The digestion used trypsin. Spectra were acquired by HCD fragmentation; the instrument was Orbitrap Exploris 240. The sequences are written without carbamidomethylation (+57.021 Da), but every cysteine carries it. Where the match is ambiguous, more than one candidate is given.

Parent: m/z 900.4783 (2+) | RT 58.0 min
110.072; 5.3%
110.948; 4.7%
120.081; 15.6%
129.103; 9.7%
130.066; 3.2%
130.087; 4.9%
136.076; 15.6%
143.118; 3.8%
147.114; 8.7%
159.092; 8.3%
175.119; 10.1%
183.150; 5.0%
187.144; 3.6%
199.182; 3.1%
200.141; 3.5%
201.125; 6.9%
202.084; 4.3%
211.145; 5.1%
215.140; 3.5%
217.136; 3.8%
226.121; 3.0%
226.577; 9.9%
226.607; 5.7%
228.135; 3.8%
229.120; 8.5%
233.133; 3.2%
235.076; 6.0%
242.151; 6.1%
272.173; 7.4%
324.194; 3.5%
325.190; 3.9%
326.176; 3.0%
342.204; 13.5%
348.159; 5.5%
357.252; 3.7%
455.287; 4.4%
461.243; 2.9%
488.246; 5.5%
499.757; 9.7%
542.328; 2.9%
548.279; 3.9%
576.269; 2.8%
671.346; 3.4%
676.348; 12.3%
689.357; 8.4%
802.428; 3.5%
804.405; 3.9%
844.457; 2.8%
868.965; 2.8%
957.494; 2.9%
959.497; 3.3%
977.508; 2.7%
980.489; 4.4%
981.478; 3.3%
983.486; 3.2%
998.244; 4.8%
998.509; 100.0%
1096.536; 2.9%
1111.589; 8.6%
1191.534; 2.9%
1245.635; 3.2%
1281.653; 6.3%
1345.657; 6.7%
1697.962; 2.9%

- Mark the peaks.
  - 175.119: y1 +R
- 676.348: y5
- 804.405: y7 +GA
- 998.509: y9 +PP
- 499.757: y9^2
- 1111.589: y10 +L
- 1345.657: y12 +SM[Oxidation]
- 229.120: b2 +EV
- 342.204: b3 +L
- 455.287: b4 +L
- 542.328: b5 +S
- 689.357: b6 +M[Oxidation]
- 802.428: b7 +L
- 980.489: y9-H2O
- 981.478: y9-NH3
- 324.194: b3-H2O
- 671.346: b6-H2O
- 201.125: a2
- 183.150: LP-CO internal
- 211.145: LP internal
- 226.121: PGA internal
- 235.076: SM[Oxidation] internal
- 348.159: LSM[Oxidation] internal
- 461.243: LLSM[Oxidation] internal
- 120.081: F immonium

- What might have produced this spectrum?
  EVLLSM[Oxidation]LPPGAPEQFR, 99%